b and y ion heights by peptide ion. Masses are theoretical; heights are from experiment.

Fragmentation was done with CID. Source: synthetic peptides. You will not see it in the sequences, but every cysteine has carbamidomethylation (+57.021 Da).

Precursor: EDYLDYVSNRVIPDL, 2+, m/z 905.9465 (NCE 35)
344.18	38	y3
408.14	1	b3
457.26	5	y8 2+
457.27	5	y4
521.22	1	b4
556.33	2	y5
588.32	1	y10 2+
628.28	5	b10 2+
636.25	2	b5
677.82	9	b11 2+
702.38	3	y12 2+
712.44	3	y6
734.36	9	b12 2+
782.89	4	b13 2+
799.31	2	b6
826.48	4	y7
840.40	14	b14 2+
841.43	10	y14 2+
898.38	2	b7
913.51	5	y8
985.41	1	b8
1012.58	3	y9
1099.46	1	b9
1175.64	2	y10
1255.56	1	b10
1290.67	1	y11
1354.63	7	b11
1403.75	1	y12
1467.71	100	b12
1564.76	1	b13
1566.82	1	y13
1679.79	1	b14

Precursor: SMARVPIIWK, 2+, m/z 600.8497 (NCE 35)
219.08	1	b2
273.15	1	b5 2+
290.12	1	b3
321.67	1	b6 2+
328.71	1	y5 2+
333.19	27	y2
378.22	1	b7 2+
378.24	1	y6 2+
434.76	2	b8 2+
446.22	13	b4
446.28	13	y3
456.29	1	y7 2+
491.81	2	y8 2+
527.80	9	b9 2+
545.29	7	b5
557.33	1	y9 2+
559.36	1	y4
642.34	1	b6
656.41	7	y5
755.42	25	b7
755.48	25	y6
868.51	100	b8
911.58	1	y7
982.62	2	y8
1054.59	30	b9

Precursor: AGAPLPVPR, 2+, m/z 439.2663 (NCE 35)
129.07	1	b2
175.12	1	y1
200.10	5	b3
234.65	1	y4 2+
272.17	8	y2
291.19	1	y5 2+
297.16	1	b4
339.72	100	y6 2+
371.24	1	y3
375.24	19	y7 2+
403.75	1	y8 2+
410.24	19	b5
468.29	41	y4
507.29	1	b6
581.38	2	y5
606.36	8	b7
678.43	20	y6
703.41	1	b8
749.47	1	y7
806.49	1	y8

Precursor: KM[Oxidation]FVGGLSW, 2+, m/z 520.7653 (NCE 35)
205.10	45	y1
276.14	4	b2
290.15	1	b5 2+
292.13	82	y2
375.20	2	b7 2+
405.21	8	y3
418.72	9	b8 2+
423.21	7	b3
462.23	4	y4
579.30	6	b5
618.32	8	y6
636.32	6	b6
749.40	100	b7
765.39	6	y7
836.43	98	b8
912.43	1	y8

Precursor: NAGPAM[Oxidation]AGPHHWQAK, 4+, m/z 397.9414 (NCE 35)
147.11	2	y1
186.09	27	b2
218.15	1	y2
243.11	5	b3
266.65	3	y4 2+
320.83	6	y8 3+
335.18	9	y5 2+
340.16	5	b4
344.51	12	y9 3+
346.21	1	y3
353.16	5	b11 3+
393.52	9	y10 3+
403.71	2	y6 2+
411.20	14	b5
415.19	1	b12 3+
417.20	6	y11 3+
449.55	77	y12 3+
452.23	35	y7 2+
480.74	39	y8 2+
481.55	11	b14 3+
492.24	54	y14 3+
516.26	100	y9 2+
529.24	2	b11 2+
532.29	8	y4
558.23	3	b6
589.78	10	y10 2+
622.27	1	b12 2+
625.30	3	y11 2+
629.27	1	b7
669.35	1	y5
673.82	2	y12 2+
686.29	1	b8
686.30	1	b13 2+
737.85	1	y14 2+
960.48	1	y8

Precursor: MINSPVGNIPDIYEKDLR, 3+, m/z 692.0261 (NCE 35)
202.12	1	y3 2+
245.13	8	b2
266.17	1	y4 2+
288.20	14	y2
330.69	1	y5 2+
359.17	4	b3
403.23	1	y3
412.22	1	y6 2+
446.21	10	b4
468.76	4	y7 2+
526.27	1	y8 2+
531.32	1	y4
574.80	10	y9 2+
631.34	9	y10 2+
642.33	6	b6
660.37	5	y5
688.36	1	y11 2+
699.35	1	b7
716.88	11	y12 2+
766.41	4	y13 2+
813.39	3	b8
814.94	100	y14 2+
823.43	2	y6
926.48	3	b9
936.51	2	y7
950.48	1	b17 2+
1023.53	1	b10
1051.54	1	y8
1138.56	1	b11
1148.59	2	y9
1251.64	1	b12
1261.68	1	y10
1414.70	1	b13
1543.75	1	b14

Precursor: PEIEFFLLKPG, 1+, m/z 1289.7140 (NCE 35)
414.27	1	y4
469.23	9	b4
527.36	1	y5
616.30	10	b5
674.42	1	y6
763.37	33	b6
821.49	2	y7
876.45	77	b7
950.53	1	y8
989.53	100	b8
1063.62	3	y9
1117.63	48	b9
1192.66	1	y10
1214.68	4	b10

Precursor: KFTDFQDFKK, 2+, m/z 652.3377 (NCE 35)
275.21	7	y2
276.17	27	b2
320.16	4	b5 2+
333.18	1	y5 2+
377.22	3	b3
384.19	1	b6 2+
422.28	46	y3
464.23	4	y7 2+
492.25	49	b4
514.76	7	y8 2+
537.30	10	y4
579.28	20	b9 2+
588.29	100	y9 2+
639.31	9	b5
665.36	5	y5
767.37	6	b6
812.43	56	y6
882.40	72	b7
927.46	16	y7
1028.50	51	y8
1029.47	44	b8
1157.56	37	b9
1175.57	45	y9

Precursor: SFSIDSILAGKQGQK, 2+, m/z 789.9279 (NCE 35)
235.11	4	b2
275.17	1	y2
322.14	8	b3
332.19	9	y3
415.25	2	y8 2+
435.22	2	b4
460.25	14	y4
515.31	13	y10 2+
550.25	10	b5
560.31	1	b11 2+
572.82	8	y11 2+
588.35	13	y5
624.34	2	b12 2+
629.36	17	y12 2+
637.28	5	b6
645.37	95	y6
652.85	2	b13 2+
672.88	45	y13 2+
716.40	88	y7
746.41	9	y14 2+
750.37	7	b7
829.49	100	y8
863.45	5	b8
934.49	7	b9
942.57	23	y9
991.51	6	b10
1029.61	47	y10
1119.60	4	b11
1144.63	41	y11
1247.66	12	b12
1257.72	6	y12
1304.68	3	b13
1344.75	6	y13
1432.74	9	b14

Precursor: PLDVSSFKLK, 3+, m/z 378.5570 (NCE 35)
147.11	7	y1
194.65	1	y3 2+
211.14	15	b2
260.20	8	y2
268.18	13	y4 2+
311.70	21	y5 2+
326.17	26	b3
355.22	16	y6 2+
388.29	11	y3
404.75	30	y7 2+
425.24	30	b4
437.74	2	b8 2+
462.26	100	y8 2+
494.28	19	b9 2+
512.27	8	b5
518.81	55	y9 2+
535.36	25	y4
599.30	3	b6
622.39	27	y5
709.42	26	y6
746.37	2	b7
808.49	4	y7
874.47	2	b8
923.52	1	y8

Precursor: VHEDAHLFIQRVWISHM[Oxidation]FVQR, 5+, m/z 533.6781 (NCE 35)
175.12	3	y1
230.44	1	b6 3+
237.13	31	b2
241.11	1	b4 2+
268.13	2	b7 3+
275.16	2	y4 2+
303.18	11	y2
307.49	2	y7 3+
345.15	33	b6 2+
345.18	33	y8 3+
348.68	25	y5 2+
354.85	3	b9 3+
366.18	4	b3
397.54	2	b10 3+
401.70	12	b7 2+
402.25	24	y3
407.21	3	y9 3+
417.21	9	y6 2+
440.23	4	y10 3+
449.57	17	b11 3+
460.72	8	y7 2+
475.23	10	b8 2+
481.20	88	b4
482.59	26	b12 3+
492.26	6	y11 3+
517.27	41	y8 2+
544.62	2	b13 3+
549.31	39	y4
552.24	15	b5
572.64	33	y13 3+
582.31	9	b14 3+
595.80	5	b10 2+
610.31	10	y9 2+
611.32	9	b15 3+
621.67	33	y14 3+
657.01	21	b16 3+
659.36	100	y15 3+
659.84	100	y10 2+
673.85	8	b11 2+
689.30	15	b6
696.35	19	y5
723.39	6	b12 2+
728.73	4	y17 3+
737.89	3	y11 2+
755.05	3	b18 3+
788.07	2	b19 3+
802.38	4	b7
830.75	1	b20 3+
833.41	2	y6
855.77	2	y20 3+
872.97	4	b14 2+
916.48	11	b15 2+
920.44	2	y7
1033.52	1	y8
1057.07	1	y16 2+
1058.53	1	b17 2+
1062.54	1	b9
1150.10	1	y18 2+
1190.60	1	b10
1219.60	1	y9

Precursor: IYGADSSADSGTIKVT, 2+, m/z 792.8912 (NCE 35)
277.15	7	b2
334.18	6	b3
347.23	11	y3
405.21	4	b4
446.24	1	y9 2+
460.31	5	y4
520.24	11	b5
533.27	1	y11 2+
561.36	3	y5
607.27	3	b6
618.38	7	y6
626.31	2	y13 2+
654.82	9	y14 2+
683.83	7	b14 2+
694.30	4	b7
705.41	21	y7
733.36	100	b15 2+
736.35	20	y15 2+
765.34	11	b8
820.44	12	y8
880.37	19	b9
891.48	11	y9
967.40	4	b10
978.51	13	y10
1024.42	2	b11
1065.54	23	y11
1125.47	7	b12
1180.57	20	y12
1238.55	32	b13
1251.61	6	y13
1308.63	36	y14
1366.65	11	b14
1465.72	1	b15
1471.69	1	y15